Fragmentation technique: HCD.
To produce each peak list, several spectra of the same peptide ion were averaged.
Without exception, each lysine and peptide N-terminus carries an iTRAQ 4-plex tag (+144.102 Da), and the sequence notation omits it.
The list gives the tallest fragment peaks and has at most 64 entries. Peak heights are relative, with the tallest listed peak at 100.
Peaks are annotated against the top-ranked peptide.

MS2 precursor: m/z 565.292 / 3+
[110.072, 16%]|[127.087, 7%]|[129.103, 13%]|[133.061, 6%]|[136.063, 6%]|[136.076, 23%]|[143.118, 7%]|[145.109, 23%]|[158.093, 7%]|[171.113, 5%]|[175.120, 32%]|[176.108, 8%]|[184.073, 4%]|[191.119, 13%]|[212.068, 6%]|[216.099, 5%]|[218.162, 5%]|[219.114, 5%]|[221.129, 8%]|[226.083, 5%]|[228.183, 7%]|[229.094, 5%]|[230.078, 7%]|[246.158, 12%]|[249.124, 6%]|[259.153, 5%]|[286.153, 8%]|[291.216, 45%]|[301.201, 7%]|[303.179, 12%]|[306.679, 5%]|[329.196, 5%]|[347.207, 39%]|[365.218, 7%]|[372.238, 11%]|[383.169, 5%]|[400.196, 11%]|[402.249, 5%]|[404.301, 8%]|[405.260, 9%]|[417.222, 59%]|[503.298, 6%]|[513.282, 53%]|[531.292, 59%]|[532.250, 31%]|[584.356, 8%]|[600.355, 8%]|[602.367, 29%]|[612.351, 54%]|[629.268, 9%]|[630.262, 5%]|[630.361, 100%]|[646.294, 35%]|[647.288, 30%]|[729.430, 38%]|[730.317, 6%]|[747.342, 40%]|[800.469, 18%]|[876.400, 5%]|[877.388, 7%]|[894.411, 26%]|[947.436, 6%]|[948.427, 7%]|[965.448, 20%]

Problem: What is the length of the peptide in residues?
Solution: 14 residues.

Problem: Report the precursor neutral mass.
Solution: The value is 1692.854 Da, the product of (m/z − 1.00728) and 3.

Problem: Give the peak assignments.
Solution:
  175.120 y1 +R
  303.179 y2 +Q
  417.222 y3 +N
  532.250 y4 +D
  646.294 y5 +N
  747.342 y6 +T
  894.411 y7 +F
  965.448 y8 +A
  246.158 b1 +T
  347.207 b2 +T
  531.292 b4 +PS
  630.361 b5 +V
  729.430 b6 +V
  800.469 b7 +A
  158.093 y1-NH3
  286.153 y2-NH3
  400.196 y3-NH3
  629.268 y5-NH3
  730.317 y6-NH3
  876.400 y7-H2O
  877.388 y7-NH3
  947.436 y8-H2O
  948.427 y8-NH3
  329.196 b2-H2O
  513.282 b4-H2O
  612.351 b5-H2O
  218.162 a1
  503.298 a4
  602.367 a5
  143.118 int VA-CO
  171.113 int VA
  191.119 int AF-CO
  216.099 int TN
  219.114 int AF
  221.129 int FT-CO
  230.078 int ND
  249.124 int FT
  145.109 whole tag
  630.262 y5-NH3 iso1
  647.288 y5 iso1

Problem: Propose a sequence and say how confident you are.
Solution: TTPSVVAFTNDNQR 99%